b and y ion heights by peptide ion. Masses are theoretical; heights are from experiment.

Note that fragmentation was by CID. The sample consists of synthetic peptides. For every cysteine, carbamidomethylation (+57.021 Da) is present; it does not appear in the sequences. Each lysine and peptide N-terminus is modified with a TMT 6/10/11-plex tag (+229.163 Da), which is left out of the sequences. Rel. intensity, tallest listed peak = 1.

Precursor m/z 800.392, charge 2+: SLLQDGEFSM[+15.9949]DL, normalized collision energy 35
247.129=0.010 y2
317.202=0.040 b1
394.164=0.090 y3
430.286=0.150 b2
481.196=0.280 y4
543.370=0.360 b3
628.265=0.640 y5
671.429=0.370 b4
757.307=0.070 y6
814.329=0.070 y7
843.477=0.060 b6
929.356=0.240 y8
972.520=1.000 b7
1057.414=0.240 y9
1119.588=0.680 b8
1170.498=0.130 y10
1206.620=0.170 b9
1283.582=0.020 y11
1353.656=0.080 b10
1468.683=0.020 b11

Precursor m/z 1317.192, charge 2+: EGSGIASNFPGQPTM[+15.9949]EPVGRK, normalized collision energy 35
673.372=0.200 b5
744.409=0.200 b6
785.519=0.600 y5
945.484=0.600 b8
1092.552=1.000 b9
1138.089=0.400 y20 2+
1259.698=0.600 y9
1374.685=0.800 b12
1541.831=0.800 y12
1688.899=0.200 y13
1848.864=0.200 b16

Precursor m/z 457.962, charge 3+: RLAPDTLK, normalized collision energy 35
193.639=0.030 b1 2+
250.181=0.020 b2 2+
285.700=0.030 b3 2+
295.707=0.010 y3 2+
334.226=0.040 b4 2+
353.221=0.010 y4 2+
376.276=0.270 y1
386.271=0.020 b1
391.740=1.000 b5 2+
401.747=0.030 y5 2+
437.266=0.020 y6 2+
442.264=0.080 b6 2+
489.360=0.110 y2
498.806=0.030 b7 2+
499.355=0.040 b2
570.393=0.030 b3
590.407=0.490 y3
705.434=0.030 y4
782.472=0.020 b5
802.487=0.030 y5

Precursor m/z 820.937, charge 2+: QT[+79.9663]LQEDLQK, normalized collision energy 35
358.229=0.090 b1
376.276=0.320 y1
504.334=0.070 y2
539.243=0.120 b2
617.418=0.700 y3
642.326=0.010 y8 2+
652.327=0.060 b3
732.445=0.250 y4
780.385=1.000 b4
861.488=0.240 y5
909.428=0.110 b5
989.547=0.370 y6
1024.455=0.350 b6
1102.631=0.900 y7
1137.539=0.030 b7
1265.598=0.100 b8
1283.645=0.040 y8

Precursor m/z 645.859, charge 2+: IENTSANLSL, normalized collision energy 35
219.134=0.308 y2
332.218=0.077 y3
343.254=0.154 b1
446.261=0.154 y4
472.297=0.154 b2
517.298=0.154 y5
586.340=0.077 b3
604.330=0.154 y6
687.387=0.308 b4
705.378=0.077 y7
774.419=0.538 b5
845.457=0.385 b6
948.463=0.077 y9
959.500=0.692 b7
1072.584=1.000 b8

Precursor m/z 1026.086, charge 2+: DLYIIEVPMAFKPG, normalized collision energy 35
345.197=0.040 b1
458.281=0.060 b2
530.350=0.030 y3
602.833=0.010 y9 2+
621.345=0.170 b3
677.418=0.040 y4
734.429=0.220 b4
748.456=0.050 y5
797.449=0.030 y12 2+
847.513=0.190 b5
853.991=0.020 y13 2+
879.496=0.200 y6
940.044=0.770 b12 2+
976.555=1.000 b6
988.570=0.170 b13 2+
1075.624=0.570 b7
1204.660=0.150 y9
1303.717=0.020 b9
1317.744=0.110 y10
1374.754=0.010 b10
1430.828=0.040 y11
1521.823=0.030 b11
1593.891=0.020 y12
1706.975=0.010 y13